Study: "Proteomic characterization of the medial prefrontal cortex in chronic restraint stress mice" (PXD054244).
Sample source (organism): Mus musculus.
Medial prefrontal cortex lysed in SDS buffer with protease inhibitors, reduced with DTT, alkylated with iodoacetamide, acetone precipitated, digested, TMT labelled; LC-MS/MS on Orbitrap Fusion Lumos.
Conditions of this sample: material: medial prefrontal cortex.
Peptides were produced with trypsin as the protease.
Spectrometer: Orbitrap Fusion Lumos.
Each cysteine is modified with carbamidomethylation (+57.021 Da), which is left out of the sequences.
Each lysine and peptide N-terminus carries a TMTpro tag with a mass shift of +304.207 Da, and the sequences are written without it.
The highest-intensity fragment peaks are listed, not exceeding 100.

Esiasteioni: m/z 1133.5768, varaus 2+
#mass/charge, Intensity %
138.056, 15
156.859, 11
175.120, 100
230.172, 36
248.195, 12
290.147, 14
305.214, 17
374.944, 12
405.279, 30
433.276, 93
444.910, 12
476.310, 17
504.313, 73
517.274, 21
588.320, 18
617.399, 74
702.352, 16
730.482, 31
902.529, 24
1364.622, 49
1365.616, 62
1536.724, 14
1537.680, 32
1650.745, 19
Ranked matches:
* QALLGDSSSQSWNAGVADR (prob. 99%)
PTMs: only the fixed ones
Chemical formula: C89[13C]7H153N27[15N]2O34
Calculated mass: 2265.1310 Da
Protein match: Syntaxin-6 (Stx6, Q9JKK1)
Organism: Mus musculus
Precursor neutral mass: 2265.139 Da
Residues the ladder does not order: G5-D6, S7-W12, G15-A17
Annotation:
175.120 y1
290.147 y2
305.214 intact tag
405.279 a1
433.276 b1
476.310 a2
504.313 b2
517.274 y5
588.320 y6
617.399 b3
702.352 y7
730.482 b4
902.529 b6
1364.622 y13
1365.616 y13 M+1